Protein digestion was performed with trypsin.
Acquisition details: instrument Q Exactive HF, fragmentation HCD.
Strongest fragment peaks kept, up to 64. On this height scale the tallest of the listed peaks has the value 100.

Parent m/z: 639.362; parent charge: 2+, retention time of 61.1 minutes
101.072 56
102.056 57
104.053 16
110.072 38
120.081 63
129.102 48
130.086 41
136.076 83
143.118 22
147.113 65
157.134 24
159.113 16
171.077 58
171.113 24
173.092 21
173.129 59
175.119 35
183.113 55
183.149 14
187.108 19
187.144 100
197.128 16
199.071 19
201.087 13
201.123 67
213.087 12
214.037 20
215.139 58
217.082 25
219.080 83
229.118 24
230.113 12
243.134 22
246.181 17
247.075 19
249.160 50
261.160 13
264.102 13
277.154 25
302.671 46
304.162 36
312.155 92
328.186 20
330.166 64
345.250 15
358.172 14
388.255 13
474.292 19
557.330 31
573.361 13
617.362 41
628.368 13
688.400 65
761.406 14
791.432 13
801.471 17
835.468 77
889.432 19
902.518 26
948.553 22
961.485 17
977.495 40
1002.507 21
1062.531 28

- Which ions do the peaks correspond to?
  y(1) +K 147.11, y(3) +QL 388.26, y(5) +TQ 617.36, y(6) +A 688.40, y(7) +F 835.47, y(8) +L 948.55, b(2) +LS 201.12, b(3) +E 330.17, y(1)-H2O 129.10, y(1)-NH3 130.09, b(2)-H2O 183.11, b(3)-H2O 312.16, a(2) 173.13, TQQ internal 358.17, imm Q 101.07, imm E 102.06, imm F 120.08

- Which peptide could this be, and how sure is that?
  LSELFATQQLK (99%)

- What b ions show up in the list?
  b2 and b3.

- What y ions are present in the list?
  y1, y3, y5, y6, y7 and y8.

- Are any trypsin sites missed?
  There are none.

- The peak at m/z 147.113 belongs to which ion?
  m/z 147.113 corresponds to y(1), i.e. the last residue (K), charge 1+.